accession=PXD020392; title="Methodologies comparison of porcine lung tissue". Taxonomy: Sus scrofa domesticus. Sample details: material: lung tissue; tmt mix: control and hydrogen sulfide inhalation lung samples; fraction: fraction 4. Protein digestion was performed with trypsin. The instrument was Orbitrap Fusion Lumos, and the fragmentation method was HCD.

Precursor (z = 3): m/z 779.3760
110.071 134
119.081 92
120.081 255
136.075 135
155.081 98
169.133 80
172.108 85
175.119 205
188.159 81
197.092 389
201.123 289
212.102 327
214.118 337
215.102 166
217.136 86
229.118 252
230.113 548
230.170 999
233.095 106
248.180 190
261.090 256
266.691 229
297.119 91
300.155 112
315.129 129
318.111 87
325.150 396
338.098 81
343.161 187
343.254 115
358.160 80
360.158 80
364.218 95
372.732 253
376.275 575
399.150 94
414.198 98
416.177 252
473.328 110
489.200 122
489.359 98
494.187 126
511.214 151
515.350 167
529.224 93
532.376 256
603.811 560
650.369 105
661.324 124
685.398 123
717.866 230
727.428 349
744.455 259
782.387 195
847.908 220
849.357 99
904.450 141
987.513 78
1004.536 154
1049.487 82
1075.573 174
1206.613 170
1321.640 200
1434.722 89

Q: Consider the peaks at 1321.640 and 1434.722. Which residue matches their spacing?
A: Measured gap 113.082 versus residue mass 113.084: a match to leucine or isoleucine (L/I).

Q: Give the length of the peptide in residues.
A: Residue count: 18.

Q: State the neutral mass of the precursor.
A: 2335.106 Da, obtained as 3 × (m/z − 1.00728).

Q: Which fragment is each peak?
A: 376.28 y1 +K(+229.16); 532.38 y2 +R; 266.69 y2 2+; 744.46 y4 +PD; 372.73 y4 2+; 1004.54 y6 +ME; 1075.57 y7 +A; 1206.61 y8 +M; 603.81 y8 2+; 1321.64 y9 +D; 661.32 y9 2+; 1434.72 y10 +L; 717.87 y10 2+; 782.39 y11 2+ +E; 847.91 y12 2+ +M; 904.45 y13 2+ +L; 215.10 b2 +(+42.01)-AT; 343.16 b3 +Q; 414.20 b4 +A; 529.22 b5 +D; 515.35 y2-NH3; 727.43 y4-NH3; 364.22 y4-NH3 2+; 987.51 y6-NH3; 197.09 b2-H2O; 325.15 b3-H2O; 511.21 b5-H2O; 201.12 int(DL-CO); 212.10 int(TQ-H2O); 229.12 int(DL); 230.11 int(TQ); 233.10 int(ME-CO); 261.09 int(ME); 300.16 int(ADL); 315.13 int(QAD); 318.11 int(DMA); 358.16 int(ELD); 360.16 int(DLM); 416.18 int(TQAD); 489.20 int(DLME); 230.17 intact tag

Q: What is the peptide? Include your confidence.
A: (+42.01)-ATQADLMELDMAMEPDRK(+229.16), 0.99

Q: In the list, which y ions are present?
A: y1, y2, y4, y6, y7, y8, y9, y10, y11, y12 and y13.

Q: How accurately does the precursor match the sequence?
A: The calculated m/z is 779.3760, so the error is 0.0 ppm.

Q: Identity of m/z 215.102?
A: Assignment for m/z 215.102: b2, i.e. the first 2 residues (AT), charge 1+.

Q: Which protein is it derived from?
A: Catenin beta 1 (CTNNB1, F6QAP1), residues 34 to 51; the same sequence is also encoded elsewhere (other genes: 1).